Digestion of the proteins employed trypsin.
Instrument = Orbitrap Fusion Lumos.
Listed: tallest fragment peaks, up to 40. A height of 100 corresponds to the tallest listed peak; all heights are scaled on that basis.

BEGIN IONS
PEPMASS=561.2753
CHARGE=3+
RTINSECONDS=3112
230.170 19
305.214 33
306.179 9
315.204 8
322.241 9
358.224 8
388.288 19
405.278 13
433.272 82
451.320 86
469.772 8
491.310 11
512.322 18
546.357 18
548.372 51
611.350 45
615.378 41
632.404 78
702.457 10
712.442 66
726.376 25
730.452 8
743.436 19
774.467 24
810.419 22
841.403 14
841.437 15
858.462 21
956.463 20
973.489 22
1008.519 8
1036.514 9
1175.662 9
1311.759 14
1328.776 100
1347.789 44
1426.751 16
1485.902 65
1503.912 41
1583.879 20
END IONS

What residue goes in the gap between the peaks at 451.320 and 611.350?
The gap equals 160.030 and corresponds to cysteine (C) with carbamidomethylation, which has a residue mass of 160.031.

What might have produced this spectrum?
  [+304.2071]-QLS[+79.9663]QDDC[+57.0215]K[+304.2071], 0.99

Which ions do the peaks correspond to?
451.320  y1
433.272  b1
611.350  y2
615.378  b3-H3PO4
305.214  tag ion
726.376  y3
973.489  b6-H3PO4
858.462  b5-H3PO4
743.436  b4-H3PO4
546.357  b2
841.403  precursor^2
405.278  a1
306.179  y2^2